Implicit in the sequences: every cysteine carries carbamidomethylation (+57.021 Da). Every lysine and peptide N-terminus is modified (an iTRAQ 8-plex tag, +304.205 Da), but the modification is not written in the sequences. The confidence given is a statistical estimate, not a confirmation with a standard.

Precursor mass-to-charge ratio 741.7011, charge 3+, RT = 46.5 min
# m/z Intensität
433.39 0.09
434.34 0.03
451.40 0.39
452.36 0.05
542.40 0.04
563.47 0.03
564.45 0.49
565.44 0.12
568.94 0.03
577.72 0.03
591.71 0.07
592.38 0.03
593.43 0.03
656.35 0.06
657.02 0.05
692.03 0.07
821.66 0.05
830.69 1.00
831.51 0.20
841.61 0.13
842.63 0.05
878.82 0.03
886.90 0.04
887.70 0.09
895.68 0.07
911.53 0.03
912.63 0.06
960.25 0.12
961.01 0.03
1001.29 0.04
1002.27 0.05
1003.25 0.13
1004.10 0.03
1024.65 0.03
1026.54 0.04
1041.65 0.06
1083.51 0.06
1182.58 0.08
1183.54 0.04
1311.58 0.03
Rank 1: QCCGTDGVEANYIK
Conf.: confident
Alternatives: none found
Modified residues: only the fixed ones
Molecular formula: C79[13C]14H151N25[15N]2O31S2
Calculated mass: 2222.0921 Da
Precursor error: -4.8 ppm
Bonds covered: 9 of 13
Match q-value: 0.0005
Residues whose order the peaks leave open: C2-T5, N11-Y12
Annotated peaks: b1 = 433.39 | y1 = 451.40 | y1 iso1 = 452.36 | b7^2 = 542.40 | y2 = 564.45 | y2 iso1 = 565.44 | b9^2 = 656.35 | y9^2 = 657.02 | b10^2 = 692.03 | b12^2 = 830.69 | y4 = 841.61 | y4 iso1 = 842.63 | y5-NH3 = 895.68 | b5 = 911.53 | y5 = 912.63 | y6-NH3 = 1024.65 | b6 = 1026.54 | y6 = 1041.65 | b7 = 1083.51 | b8 = 1182.58 | b8 iso1 = 1183.54 | b9 = 1311.58

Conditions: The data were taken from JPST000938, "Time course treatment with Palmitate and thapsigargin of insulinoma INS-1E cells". The sample was taken from Rattus rattus. Proteolysis: trypsin. MS/MS on LTQ Orbitrap Velos, fragmentation by CID. Fragment masses are of low resolution, good to about 0.5 m/z.